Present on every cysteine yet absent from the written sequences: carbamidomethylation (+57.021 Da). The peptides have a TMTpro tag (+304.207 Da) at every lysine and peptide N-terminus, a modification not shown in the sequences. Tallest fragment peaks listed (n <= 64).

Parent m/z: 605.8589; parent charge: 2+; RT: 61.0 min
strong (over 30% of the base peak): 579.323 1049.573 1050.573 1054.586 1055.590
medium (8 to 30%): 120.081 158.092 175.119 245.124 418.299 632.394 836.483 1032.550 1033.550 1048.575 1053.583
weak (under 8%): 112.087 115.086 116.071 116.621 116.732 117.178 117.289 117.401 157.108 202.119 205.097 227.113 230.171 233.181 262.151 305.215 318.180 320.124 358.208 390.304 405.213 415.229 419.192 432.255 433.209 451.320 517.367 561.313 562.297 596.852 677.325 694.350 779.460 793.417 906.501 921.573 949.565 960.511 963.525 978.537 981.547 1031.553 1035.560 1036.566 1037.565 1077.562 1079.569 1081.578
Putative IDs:
- IVDFGLSR (firm)
Elemental formula: C49[13C]7H92N12[15N]2O15
Calculated mass: 1209.7042 Da
Matched intensity: 52%
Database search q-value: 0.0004
Protein match: Serine/threonine-protein kinase 17A (STK17A, Q9UEE5)
Protein positions: 205-212
Taxon: Homo sapiens
Precursor neutral mass: 1209.703 Da
Order taken from the database: none
Ion assignments:
ion	m/z
R-NH3 immonium	112.087
F immonium	120.081
y1-H2O	157.108
y1-NH3	158.092
y1	175.119
internal FG	205.097
y2-NH3	245.124
y2	262.151
tag ion	305.215
internal FGL	318.180
internal DFG	320.124
y3-NH3	358.208
a1	390.304
internal FGLS	405.213
y4-NH3	415.229
b1	418.299
internal VDFG	419.192
y4	432.255
internal DFGL	433.209
b2	517.367
y5-H2O	561.313
y5-NH3	562.297
y5	579.323
precursor-H2O++	596.852
b3	632.394
y6-NH3	677.325
y6	694.350
b4	779.460
y7	793.417
b5	836.483
a6	921.573
b6	949.565

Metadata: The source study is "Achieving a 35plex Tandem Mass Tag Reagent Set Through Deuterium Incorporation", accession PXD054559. The sample comes from Homo sapiens. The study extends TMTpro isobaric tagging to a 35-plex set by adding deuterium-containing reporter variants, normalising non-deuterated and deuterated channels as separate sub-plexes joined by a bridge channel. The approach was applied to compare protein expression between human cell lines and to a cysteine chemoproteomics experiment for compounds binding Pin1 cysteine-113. Digest: trypsin. Fragmented using HCD.